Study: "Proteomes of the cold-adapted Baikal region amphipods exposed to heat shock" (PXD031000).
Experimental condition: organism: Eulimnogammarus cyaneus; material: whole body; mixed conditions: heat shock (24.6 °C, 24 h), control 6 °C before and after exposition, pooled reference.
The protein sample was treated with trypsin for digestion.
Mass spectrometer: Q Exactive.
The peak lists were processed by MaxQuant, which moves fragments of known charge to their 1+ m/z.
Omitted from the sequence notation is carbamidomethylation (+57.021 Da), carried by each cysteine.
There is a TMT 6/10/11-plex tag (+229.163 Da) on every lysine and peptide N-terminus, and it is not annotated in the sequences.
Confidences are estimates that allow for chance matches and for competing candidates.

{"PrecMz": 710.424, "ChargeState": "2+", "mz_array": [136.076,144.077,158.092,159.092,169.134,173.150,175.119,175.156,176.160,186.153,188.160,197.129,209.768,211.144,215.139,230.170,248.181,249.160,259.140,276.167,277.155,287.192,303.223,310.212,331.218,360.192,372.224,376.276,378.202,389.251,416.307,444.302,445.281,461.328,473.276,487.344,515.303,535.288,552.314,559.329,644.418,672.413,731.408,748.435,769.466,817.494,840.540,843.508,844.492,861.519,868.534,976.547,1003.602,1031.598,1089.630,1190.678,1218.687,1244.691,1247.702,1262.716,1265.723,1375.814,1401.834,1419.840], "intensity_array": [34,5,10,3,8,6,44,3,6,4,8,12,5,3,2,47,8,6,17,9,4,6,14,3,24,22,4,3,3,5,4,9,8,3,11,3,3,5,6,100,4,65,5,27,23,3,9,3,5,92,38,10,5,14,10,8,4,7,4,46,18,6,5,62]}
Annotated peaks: 175.119 (y1 +R) | 276.167 (y2 +T) | 389.251 (y3 +I) | 552.314 (y4 +Y) | 748.435 (y6 +PV) | 861.519 (y7 +L) | 976.547 (y8 +D) | 1089.630 (y9 +L) | 331.218 (b1 +T) | 444.302 (b2 +L) | 559.329 (b3 +D) | 672.413 (b4 +L) | 769.466 (b5 +P) | 868.534 (b6 +V) | 1031.598 (b7 +Y) | 158.092 (y1-17) | 259.140 (y2-17) | 372.224 (y3-17) | 535.288 (y4-17) | 731.408 (y6-17) | 843.508 (y7-18) | 844.492 (y7-17) | 303.223 (a1) | 416.307 (a2) | 644.418 (a4) | 840.540 (a6) | 1003.602 (a7) | 1419.840 (precursor) | 169.134 (int(PV-28)) | 197.129 (int(PV)) | 211.144 (int(LP)) | 215.139 (int(IT)) | 249.160 (int(YI-28)) | 277.155 (int(YI)) | 310.212 (int(LPV)) | 360.192 (int(PVY)) | 378.202 (int(YIT)) | 473.276 (int(LPVY)) | 136.076 (imm Y) | 230.170 (cleaved tag)
Candidate: TLDLPVYITR (0.99)
Modifications: only the fixed ones
Elemental formula: C63[13C]4H111N14[15N]O18
Cleavages seen: 9 of 9
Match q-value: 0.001
Neutral mass: 1418.833 Da
Stretches of unproven order: none